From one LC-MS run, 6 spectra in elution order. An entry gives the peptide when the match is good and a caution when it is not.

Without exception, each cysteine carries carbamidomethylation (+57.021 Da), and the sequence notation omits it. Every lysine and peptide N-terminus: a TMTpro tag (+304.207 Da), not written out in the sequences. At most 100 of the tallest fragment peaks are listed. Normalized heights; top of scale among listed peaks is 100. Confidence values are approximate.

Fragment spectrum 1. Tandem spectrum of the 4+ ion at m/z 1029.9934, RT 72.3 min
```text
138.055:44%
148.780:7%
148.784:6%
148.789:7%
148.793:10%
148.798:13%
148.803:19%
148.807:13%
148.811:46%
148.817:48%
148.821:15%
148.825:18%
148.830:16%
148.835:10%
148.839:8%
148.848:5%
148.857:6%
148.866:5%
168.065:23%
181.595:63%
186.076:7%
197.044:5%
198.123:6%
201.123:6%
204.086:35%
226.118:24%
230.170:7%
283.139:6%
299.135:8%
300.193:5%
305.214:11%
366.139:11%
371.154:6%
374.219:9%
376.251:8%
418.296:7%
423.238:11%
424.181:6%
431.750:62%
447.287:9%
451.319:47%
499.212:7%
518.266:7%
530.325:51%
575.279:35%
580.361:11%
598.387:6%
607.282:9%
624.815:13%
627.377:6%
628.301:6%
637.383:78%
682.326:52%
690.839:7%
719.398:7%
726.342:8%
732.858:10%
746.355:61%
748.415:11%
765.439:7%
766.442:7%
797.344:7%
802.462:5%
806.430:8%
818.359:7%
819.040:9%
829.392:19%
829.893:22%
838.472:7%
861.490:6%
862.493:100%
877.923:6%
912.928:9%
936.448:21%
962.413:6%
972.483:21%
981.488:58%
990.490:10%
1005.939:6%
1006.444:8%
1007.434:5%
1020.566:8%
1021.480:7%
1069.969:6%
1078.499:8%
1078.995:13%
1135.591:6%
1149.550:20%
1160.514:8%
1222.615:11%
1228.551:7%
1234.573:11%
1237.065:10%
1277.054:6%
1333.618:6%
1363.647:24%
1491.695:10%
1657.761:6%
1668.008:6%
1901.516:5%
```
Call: REESPMDVDQPS[Phospho]PSAQDTQSIVISDGTPQGEK (prob. 99%)
Elemental formula: C156[13C]14H277N42[15N]4O67PS
Calculated monoisotopic mass: 4115.9492 Da
Backbone bonds with an ion: 16 of 31
Stretches of unproven order: R1-E3, P5-D7, P11-A15, D17-I23, G26-T27
Fragment annotation: 198.123 internal QP-CO | 201.123 internal SI | 226.118 internal QP | 283.139 internal PQG | 300.193 internal SIV | 305.214 tag ion | 371.154 internal DGTP | 374.219 y4-H2O 2+ | 423.238 y5-NH3 2+ | 431.750 y5 2+ | 451.319 y1 | 499.212 internal PSAQD | 575.279 b7 2+ | 580.361 y2 | 624.815 b8 2+ | 637.383 y3 | 682.326 b9 2+ | 719.398 b3 | 746.355 b10 2+ | 748.415 y4-NH3 | 765.439 y4 | 806.430 b4 | 829.392 b12-H3PO4 2+ | 829.893 b12-H3PO4 2+ M+1 | 862.493 y5 | 877.923 b13-H3PO4 2+ | 1005.939 b15 2+ | 1006.444 b15 2+ M+1 | 1020.566 y7 | 1069.969 b16 2+ | 1078.499 b17-H3PO4 2+ | 1078.995 b17-H3PO4 2+ M+1 | 1135.591 y8 | 1149.550 b7 | 1222.615 y9 | 1363.647 b9 | 1491.695 b10

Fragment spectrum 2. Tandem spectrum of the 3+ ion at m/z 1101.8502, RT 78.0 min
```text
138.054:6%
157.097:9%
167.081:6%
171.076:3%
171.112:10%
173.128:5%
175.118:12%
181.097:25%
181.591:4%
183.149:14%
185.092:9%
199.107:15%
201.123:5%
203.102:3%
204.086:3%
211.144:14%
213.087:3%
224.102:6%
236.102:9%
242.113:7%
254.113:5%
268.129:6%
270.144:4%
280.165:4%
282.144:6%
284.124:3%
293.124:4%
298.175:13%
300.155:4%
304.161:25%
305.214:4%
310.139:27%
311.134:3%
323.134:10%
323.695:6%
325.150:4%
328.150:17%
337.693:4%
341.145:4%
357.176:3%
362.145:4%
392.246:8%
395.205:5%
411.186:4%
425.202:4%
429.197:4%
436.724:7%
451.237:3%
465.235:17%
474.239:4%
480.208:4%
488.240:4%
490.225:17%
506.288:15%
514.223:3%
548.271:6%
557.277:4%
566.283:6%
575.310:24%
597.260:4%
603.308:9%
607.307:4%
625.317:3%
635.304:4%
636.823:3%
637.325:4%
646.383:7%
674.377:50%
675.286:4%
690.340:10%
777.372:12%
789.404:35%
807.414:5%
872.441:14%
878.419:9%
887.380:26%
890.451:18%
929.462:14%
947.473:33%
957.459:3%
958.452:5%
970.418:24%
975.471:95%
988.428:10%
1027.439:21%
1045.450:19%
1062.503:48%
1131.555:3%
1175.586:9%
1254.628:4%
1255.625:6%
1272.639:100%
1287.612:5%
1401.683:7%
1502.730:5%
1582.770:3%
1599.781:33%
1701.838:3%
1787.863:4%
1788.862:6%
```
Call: SNS[Phospho]VDTGPSSSLSTPTEPLSPTSSLGEER (prob. 99%)
Elemental formula: C127[13C]7H221N34[15N]2O58P
Calculated monoisotopic mass: 3302.5364 Da
Backbone bonds with an ion: 20 of 28
Stretches of unproven order: S3-D5, P8-L12, S13-T14, G26-E27
Fragment annotation: 157.097 internal PS-CO | 167.081 internal PS-H2O | 171.112 internal LG | 173.128 internal SL-CO | 175.118 y1 | 181.097 internal TP-H2O | 183.149 internal PL-CO | 185.092 internal PS | 199.107 internal TP | 201.123 internal SL | 211.144 internal PL | 224.102 internal GPS-H2O | 242.113 internal GPS | 280.165 internal PLS-H2O | 282.144 internal TPT-H2O | 298.175 internal PLS | 300.155 internal TPT | 304.161 y2 | 305.214 tag ion | 310.139 internal PTE-H2O | 328.150 internal PTE | 392.246 b1 | 425.202 internal PTEP | 429.197 internal TPTE | 488.240 y9 2+ | 490.225 y4 | 506.288 b2 | 575.310 b3-H3PO4 | 603.308 y5 | 625.317 internal PTEPLS | 636.823 y12 2+ | 637.325 y12 2+ M+1 | 674.377 b4-H3PO4 | 690.340 y6 | 777.372 y7 | 789.404 b5-H3PO4 | 878.419 y8 | 887.380 b5 | 890.451 b6-H3PO4 | 947.473 b7-H3PO4 | 957.459 y9-H2O | 958.452 y9-NH3 | 970.418 b6-H2O | 975.471 y9 | 988.428 b6 | 1027.439 b7-H2O | 1045.450 b7 | 1062.503 y10 | 1131.555 b9-H3PO4 | 1175.586 y11 | 1254.628 y12-H2O | 1272.639 y12 | 1401.683 y13 | 1502.730 y14 | 1599.781 y15 | 1787.863 y17 | 1788.862 y17 M+1

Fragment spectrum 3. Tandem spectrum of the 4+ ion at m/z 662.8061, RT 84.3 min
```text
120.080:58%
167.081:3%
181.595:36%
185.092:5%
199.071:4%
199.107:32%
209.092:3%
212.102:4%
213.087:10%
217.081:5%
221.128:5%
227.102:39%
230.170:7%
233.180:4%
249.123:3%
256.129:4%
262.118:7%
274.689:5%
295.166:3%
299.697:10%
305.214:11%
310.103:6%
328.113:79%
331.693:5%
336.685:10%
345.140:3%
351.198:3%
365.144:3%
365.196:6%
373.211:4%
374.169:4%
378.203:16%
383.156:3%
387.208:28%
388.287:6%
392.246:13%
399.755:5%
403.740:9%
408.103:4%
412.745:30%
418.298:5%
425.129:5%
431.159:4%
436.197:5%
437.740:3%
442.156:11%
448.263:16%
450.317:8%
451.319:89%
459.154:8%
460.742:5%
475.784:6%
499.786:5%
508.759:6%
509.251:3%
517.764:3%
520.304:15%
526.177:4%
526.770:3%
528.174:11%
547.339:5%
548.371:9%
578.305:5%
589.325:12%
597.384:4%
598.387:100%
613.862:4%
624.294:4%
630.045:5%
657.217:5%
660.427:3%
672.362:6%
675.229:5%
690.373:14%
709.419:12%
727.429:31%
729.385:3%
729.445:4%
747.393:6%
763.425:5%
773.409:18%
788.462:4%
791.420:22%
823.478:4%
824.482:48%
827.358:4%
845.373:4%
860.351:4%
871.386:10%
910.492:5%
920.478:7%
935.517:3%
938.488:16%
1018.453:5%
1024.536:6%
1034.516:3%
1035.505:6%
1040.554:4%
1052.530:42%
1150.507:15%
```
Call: SQS[Phospho]TTFNPDDMSEPEFK (prob. 95%)
Elemental formula: C99[13C]14H173N22[15N]4O42PS
Calculated monoisotopic mass: 2647.2010 Da
Backbone bonds with an ion: 8 of 16
Stretches of unproven order: S3-N7, P8-M11, S12-E13
Fragment annotation: 120.080 Imm-F | 185.092 internal PD-CO | 199.071 internal SE-H2O | 199.107 internal EP-CO | 209.092 internal EP-H2O | 212.102 internal NP | 213.087 internal PD | 217.081 internal SE | 221.128 internal TF-CO | 227.102 internal EP | 249.123 internal TF | 262.118 internal FN | 299.697 y2 2+ | 305.214 tag ion | 328.113 internal PDD | 374.169 internal PEF | 392.246 b1 | 403.740 y4-H2O 2+ | 412.745 y4 2+ | 442.156 internal NPDD | 451.319 y1 | 459.154 internal PDDM | 520.304 b2 | 589.325 b3-H3PO4 | 598.387 y2 | 675.229 internal PDDMSE | 690.373 b4-H3PO4 | 709.419 y3-H2O | 727.429 y3 | 791.420 b5-H3PO4 | 824.482 y4 | 871.386 b5-H2O | 935.517 y5-H2O | 938.488 b6-H3PO4 | 1018.453 b6-H2O | 1040.554 y6 | 1052.530 b7-H3PO4 | 1150.507 b7

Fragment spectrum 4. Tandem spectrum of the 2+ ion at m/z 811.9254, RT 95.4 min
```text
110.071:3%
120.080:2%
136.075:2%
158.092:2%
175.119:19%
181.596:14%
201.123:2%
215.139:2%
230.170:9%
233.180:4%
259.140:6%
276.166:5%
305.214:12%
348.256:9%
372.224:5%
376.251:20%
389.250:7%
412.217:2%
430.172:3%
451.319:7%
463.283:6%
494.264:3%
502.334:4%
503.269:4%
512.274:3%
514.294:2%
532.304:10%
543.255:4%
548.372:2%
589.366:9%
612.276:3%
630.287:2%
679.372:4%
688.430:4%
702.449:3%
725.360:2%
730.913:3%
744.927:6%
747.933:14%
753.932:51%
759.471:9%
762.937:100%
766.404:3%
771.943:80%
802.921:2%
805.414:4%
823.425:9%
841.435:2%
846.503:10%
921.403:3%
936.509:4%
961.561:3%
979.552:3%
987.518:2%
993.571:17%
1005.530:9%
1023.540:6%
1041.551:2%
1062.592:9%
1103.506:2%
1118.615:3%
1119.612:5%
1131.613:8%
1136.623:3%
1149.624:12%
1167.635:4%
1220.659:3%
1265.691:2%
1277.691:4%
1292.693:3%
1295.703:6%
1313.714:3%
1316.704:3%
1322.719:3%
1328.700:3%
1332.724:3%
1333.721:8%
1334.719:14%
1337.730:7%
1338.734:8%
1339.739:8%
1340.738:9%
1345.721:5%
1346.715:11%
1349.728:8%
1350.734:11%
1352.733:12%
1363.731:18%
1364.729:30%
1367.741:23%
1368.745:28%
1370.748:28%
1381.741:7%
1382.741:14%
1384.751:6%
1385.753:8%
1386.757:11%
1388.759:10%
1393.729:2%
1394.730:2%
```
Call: ASS[Phospho]FSGISILTR (prob. 98%)
Elemental formula: C62[13C]7H117N16[15N]2O24P
Calculated monoisotopic mass: 1621.8401 Da
Backbone bonds with an ion: 11 of 11
Stretches of unproven order: none
Fragment annotation: 120.080 Imm-F | 158.092 y1-NH3 | 175.119 y1 | 259.140 y2-NH3 | 276.166 y2 | 305.214 tag ion | 348.256 a1 | 372.224 y3-NH3 | 376.251 b1 | 389.250 y3 | 463.283 b2 | 502.334 y4 | 532.304 b3-H3PO4 | 589.366 y5 | 612.276 b3-H2O | 630.287 b3 | 679.372 b4-H3PO4 | 702.449 y6 | 759.471 y7 | 762.937 p-H3PO4 2+ | 766.404 b5-H3PO4 | 802.921 p-H2O 2+ | 823.425 b6-H3PO4 | 846.503 y8 | 921.403 b6 | 936.509 b7-H3PO4 | 993.571 y9 | 1023.540 b8-H3PO4 | 1062.592 y10-H3PO4 | 1103.506 b8-H2O | 1136.623 b9-H3PO4 | 1149.624 y11-H3PO4

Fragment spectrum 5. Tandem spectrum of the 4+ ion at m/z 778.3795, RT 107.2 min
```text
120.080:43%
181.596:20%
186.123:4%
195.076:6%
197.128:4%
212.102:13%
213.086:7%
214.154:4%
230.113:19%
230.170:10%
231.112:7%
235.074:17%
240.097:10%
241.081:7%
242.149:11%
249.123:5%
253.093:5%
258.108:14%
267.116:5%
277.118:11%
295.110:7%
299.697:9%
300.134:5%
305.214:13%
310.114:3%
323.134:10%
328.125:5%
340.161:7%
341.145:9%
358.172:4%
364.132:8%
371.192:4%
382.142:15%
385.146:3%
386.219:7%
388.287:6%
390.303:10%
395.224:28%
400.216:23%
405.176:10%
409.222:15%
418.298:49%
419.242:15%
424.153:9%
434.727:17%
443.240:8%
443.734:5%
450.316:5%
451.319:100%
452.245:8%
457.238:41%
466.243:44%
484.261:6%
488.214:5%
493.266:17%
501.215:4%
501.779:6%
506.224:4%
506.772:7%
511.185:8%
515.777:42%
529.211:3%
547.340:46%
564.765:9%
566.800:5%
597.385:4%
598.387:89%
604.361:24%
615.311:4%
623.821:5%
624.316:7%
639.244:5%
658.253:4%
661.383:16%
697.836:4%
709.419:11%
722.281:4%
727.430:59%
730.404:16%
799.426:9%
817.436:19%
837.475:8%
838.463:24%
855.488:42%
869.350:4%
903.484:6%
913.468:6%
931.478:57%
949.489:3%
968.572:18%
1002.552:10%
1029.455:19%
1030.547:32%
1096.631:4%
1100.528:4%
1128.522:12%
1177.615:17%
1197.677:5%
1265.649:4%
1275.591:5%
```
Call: IEGGS[Phospho]SNVFSM[Oxidation]FEQTQIQEFK (prob. 80%); alternatively IEGGSS[Phospho]NVFSM[Oxidation]FEQTQIQEFK (prob. 15%)
Fragment annotation, taking the likeliest candidate: 120.080 Imm-F | 212.102 internal QT-H2O | 214.154 internal QI-CO | 230.113 internal QT | 235.074 internal SM[Oxidation] | 240.097 internal EQ-H2O | 242.149 internal QI | 249.123 internal FE-CO | 258.108 internal EQ | 267.116 internal M[Oxidation]F-CO | 277.118 internal FE | 295.110 internal M[Oxidation]F | 299.697 y2 2+ | 305.214 tag ion | 340.161 internal QTQ-H2O | 358.172 internal QTQ | 364.132 internal FSM[Oxidation]-H2O | 371.192 internal IQE | 382.142 internal FSM[Oxidation] | 390.303 a1 | 405.176 internal FEQ | 418.298 b1 | 419.242 y4-H2O 2+ | 424.153 internal M[Oxidation]FE | 451.319 y1 | 506.224 internal FEQT | 511.185 internal SM[Oxidation]FE | 529.211 internal FSM[Oxidation]F | 547.340 b2 | 598.387 y2 | 604.361 b3 | 661.383 b4 | 709.419 y3-H2O | 727.430 y3 | 730.404 b5-H3PO4 | 817.436 b6-H3PO4 | 837.475 y4-H2O | 838.463 y4-NH3 | 855.488 y4 | 931.478 b7-H3PO4 | 968.572 y5 | 1029.455 b7 | 1030.547 b8-H3PO4 | 1096.631 y6 | 1100.528 a8 | 1128.522 b8 | 1177.615 b9-H3PO4 | 1197.677 y7 | 1275.591 b9

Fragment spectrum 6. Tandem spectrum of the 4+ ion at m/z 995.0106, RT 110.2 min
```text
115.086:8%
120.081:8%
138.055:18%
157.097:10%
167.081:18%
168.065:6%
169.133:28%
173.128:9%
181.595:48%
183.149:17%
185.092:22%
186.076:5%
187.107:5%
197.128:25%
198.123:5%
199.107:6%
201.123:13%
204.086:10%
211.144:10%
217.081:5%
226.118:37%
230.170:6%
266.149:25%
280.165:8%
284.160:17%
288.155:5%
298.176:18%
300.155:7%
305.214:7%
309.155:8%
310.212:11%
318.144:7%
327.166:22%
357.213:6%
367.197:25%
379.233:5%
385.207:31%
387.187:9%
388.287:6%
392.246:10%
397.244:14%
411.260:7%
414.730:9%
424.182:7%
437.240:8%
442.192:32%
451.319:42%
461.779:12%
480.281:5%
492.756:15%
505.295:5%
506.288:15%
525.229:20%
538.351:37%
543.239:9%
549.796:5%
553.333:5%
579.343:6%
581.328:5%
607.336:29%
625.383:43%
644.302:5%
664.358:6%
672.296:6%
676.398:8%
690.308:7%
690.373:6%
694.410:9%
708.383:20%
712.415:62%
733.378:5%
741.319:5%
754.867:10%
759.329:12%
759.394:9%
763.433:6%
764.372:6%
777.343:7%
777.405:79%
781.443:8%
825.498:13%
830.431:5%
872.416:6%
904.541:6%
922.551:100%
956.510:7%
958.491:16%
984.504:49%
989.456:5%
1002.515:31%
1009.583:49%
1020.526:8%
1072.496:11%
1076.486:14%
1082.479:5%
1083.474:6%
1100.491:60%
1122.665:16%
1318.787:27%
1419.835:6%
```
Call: SNTTS[Phospho]PQPQTDTFSLADVPSVTPVLSPLSSSK (prob. 98%)
Elemental formula: C158[13C]14H281N38[15N]4O62P
Calculated monoisotopic mass: 3976.0215 Da
Backbone bonds with an ion: 15 of 31
Stretches of unproven order: S5-Q7, P8-V21, P23-V24
Fragment annotation: 120.081 Imm-F | 157.097 internal PS-CO | 167.081 internal PS-H2O | 169.133 internal VP-CO | 173.128 internal SL-CO | 183.149 internal PL-CO | 185.092 internal PS | 187.107 internal SV | 197.128 internal VP | 198.123 internal PQ-CO | 199.107 internal TP | 201.123 internal SL | 211.144 internal PL | 217.081 internal TD | 226.118 internal PQ | 266.149 internal VPS-H2O | 280.165 internal VTP-H2O | 284.160 internal VPS | 288.155 internal SVT | 298.176 internal VTP | 300.155 internal LAD | 305.214 tag ion | 309.155 internal PQT-H2O | 310.212 internal PVL | 327.166 internal PQT | 385.207 internal PSVT | 387.187 internal SLAD | 392.246 b1 | 397.244 internal VTPV | 411.260 internal TPVL | 442.192 internal PQTD | 451.319 y1 | 461.779 y6 2+ | 505.295 y7 2+ | 506.288 b2 | 538.351 y2 | 543.239 internal PQTDT | 579.343 a3 | 581.328 internal PSVTPV | 607.336 b3 | 625.383 y3 | 690.308 internal PQTDTF | 690.373 b4-H2O | 694.410 y4-H2O | 708.383 b4 | 712.415 y4 | 777.405 b5-H3PO4 | 825.498 y5 | 904.541 y6-H2O | 922.551 y6 | 1002.515 b7-H3PO4 | 1009.583 y7 | 1072.496 a7 | 1082.479 b7-H2O | 1083.474 b7-NH3 | 1100.491 b7 | 1122.665 y8 | 1318.787 y10 | 1419.835 y11

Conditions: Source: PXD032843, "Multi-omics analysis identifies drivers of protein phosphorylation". The sample was taken from Mus musculus. Recorded for this sample: strain: Collaborative Cross strains (mixed in multiplex); material: heart; treatment: fasted 6 hours; extract: Fe-NTA phosphopeptide enrichment; multiplexed samples: male and female mice of 58 Collaborative Cross strains plus pooled reference. Digestion enzyme: trypsin. Which fragmentation method? HCD.